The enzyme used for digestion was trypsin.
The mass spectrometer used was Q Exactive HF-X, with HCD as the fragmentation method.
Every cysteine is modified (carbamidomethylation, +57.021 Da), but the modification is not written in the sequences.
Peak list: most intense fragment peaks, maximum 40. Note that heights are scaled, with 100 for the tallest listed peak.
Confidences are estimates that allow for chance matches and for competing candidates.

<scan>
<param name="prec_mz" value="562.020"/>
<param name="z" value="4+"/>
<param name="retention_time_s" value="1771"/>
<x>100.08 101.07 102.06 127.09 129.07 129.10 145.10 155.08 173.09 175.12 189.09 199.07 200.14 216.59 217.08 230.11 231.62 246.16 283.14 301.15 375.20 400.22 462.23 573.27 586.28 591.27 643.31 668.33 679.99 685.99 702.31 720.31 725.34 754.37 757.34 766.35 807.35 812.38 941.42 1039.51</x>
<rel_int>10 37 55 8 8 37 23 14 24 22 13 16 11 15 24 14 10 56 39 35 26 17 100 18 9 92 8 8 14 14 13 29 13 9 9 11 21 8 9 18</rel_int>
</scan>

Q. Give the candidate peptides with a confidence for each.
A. ATQVGEKPPKDESASEESEAR (0.99)

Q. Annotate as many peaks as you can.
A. 462.23 [y4]; 591.27 [y5]; 246.16 [y2]; 102.06 [E immonium]; 283.14 [b3-H2O]; 101.07 [Q immonium]; 301.15 [b3]; 720.31 [y6]; 375.20 [y3]; 217.08 [int(ES)]; 173.09 [b2]; 145.10 [a2]; 175.12 [y1]; 807.35 [y7]; 573.27 [y5-H2O]; 400.22 [b4]; 199.07 [int(ES-H2O)]; 155.08 [b2-H2O]; 230.11 [int(TQ)]; 725.34 [y20 3+]; 702.31 [y6-H2O]; 189.09 [int(ES-CO)]; 766.35 [y14 2+]; 231.62 [y4 2+]; 586.28 [b6]; 754.37 [b15-H2O 2+]; 757.34 [y14-H2O 2+]

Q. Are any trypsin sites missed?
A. Cleavage did not occur after K10; the total is 1.